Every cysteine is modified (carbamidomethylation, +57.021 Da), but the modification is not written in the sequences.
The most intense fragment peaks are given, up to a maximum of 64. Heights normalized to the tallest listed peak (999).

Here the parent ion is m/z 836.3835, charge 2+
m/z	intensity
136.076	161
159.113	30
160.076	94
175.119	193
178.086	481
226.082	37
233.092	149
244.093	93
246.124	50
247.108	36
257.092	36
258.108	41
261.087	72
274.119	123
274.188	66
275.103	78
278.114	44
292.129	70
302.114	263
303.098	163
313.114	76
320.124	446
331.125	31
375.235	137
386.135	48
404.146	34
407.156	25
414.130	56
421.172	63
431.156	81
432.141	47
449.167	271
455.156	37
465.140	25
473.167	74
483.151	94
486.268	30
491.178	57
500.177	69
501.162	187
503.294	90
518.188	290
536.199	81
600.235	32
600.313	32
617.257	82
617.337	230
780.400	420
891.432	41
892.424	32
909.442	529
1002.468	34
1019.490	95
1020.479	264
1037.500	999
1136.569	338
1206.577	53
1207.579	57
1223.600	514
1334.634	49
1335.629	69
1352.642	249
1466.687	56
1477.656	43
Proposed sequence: [+42.0106]-YNESVQEYNQTVR - 70%; alternatively anything else - 30%
What each peak is: immonium Y (136.076), y1 (175.119), a1 (178.086), int NE-H2O (226.082), int NE (244.093), int QE (258.108), y2 (274.188), int YN (278.114), a2 (292.129), b2-H2O (302.114), b2-NH3 (303.098), int NES-H2O (313.114), b2 (320.124), int NES (331.125), y3 (375.235), int EYN (407.156), a3 (421.172), b3-H2O (431.156), b3-NH3 (432.141), b3 (449.167), y4-NH3 (486.268), y4 (503.294), b4-H2O (518.188), b4 (536.199), y5-NH3 (600.313), b5-H2O (617.257), y5 (617.337), y6 (780.400), y7-H2O (891.432), y7-NH3 (892.424), y7 (909.442), y8-H2O (1019.490), y8-NH3 (1020.479), y8 (1037.500), y9 (1136.569), y10-NH3 (1206.577), y10-NH3 M+1 (1207.579), y10 (1223.600), y11-H2O (1334.634), y11-NH3 (1335.629), y11 (1352.642), y12 (1466.687)

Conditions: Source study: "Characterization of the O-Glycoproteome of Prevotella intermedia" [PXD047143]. Organism: Prevotella intermedia ATCC 25611 = DSM 20706. The sample: strain: ATCC 25611. Enzymatic digestion was performed using trypsin. Mass spectrometer used: Orbitrap Fusion Lumos.